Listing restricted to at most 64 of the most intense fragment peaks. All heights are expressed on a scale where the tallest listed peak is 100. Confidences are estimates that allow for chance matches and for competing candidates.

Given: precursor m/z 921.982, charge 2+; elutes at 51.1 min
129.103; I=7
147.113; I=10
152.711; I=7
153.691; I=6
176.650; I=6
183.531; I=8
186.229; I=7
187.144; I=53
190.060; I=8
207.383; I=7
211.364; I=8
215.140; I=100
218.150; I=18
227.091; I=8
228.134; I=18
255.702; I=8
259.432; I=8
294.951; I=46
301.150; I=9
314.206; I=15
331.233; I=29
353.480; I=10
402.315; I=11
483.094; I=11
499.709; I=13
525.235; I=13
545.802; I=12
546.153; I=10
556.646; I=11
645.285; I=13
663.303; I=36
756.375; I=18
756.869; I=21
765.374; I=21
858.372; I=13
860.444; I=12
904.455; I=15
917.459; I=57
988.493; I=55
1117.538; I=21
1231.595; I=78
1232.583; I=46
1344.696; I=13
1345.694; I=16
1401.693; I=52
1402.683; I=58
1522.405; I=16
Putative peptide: TLVQGLNEAGDDLEAVAK
Confidence: 0.99
Also possible: none close
Mods: none | Molecular formula: C78H131N21O30 | Explained intensity: 54% | From protein: eIF5-mimic protein 1 (BZW2, Q9Y6E2) | Protein's organism: Homo sapiens | Observed mass: 1841.949 Da | Stretches of unproven order: T1-L2, G5-L6, D11-V16
Peaks accounted for: 147.113 -> y1, 218.150 -> y2, 860.444 -> y8, 917.459 -> y9, 988.493 -> y10, 1117.538 -> y11, 1231.595 -> y12, 1401.693 -> y14, 765.374 -> y15²⁺, 215.140 -> b2, 314.206 -> b3, 129.103 -> y1-H2O, 756.375 -> y15-H2O²⁺, 756.869 -> y15-NH3²⁺, 187.144 -> a2, 228.134 -> int VQ

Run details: Sample from Homo sapiens. Fragmentation type: HCD.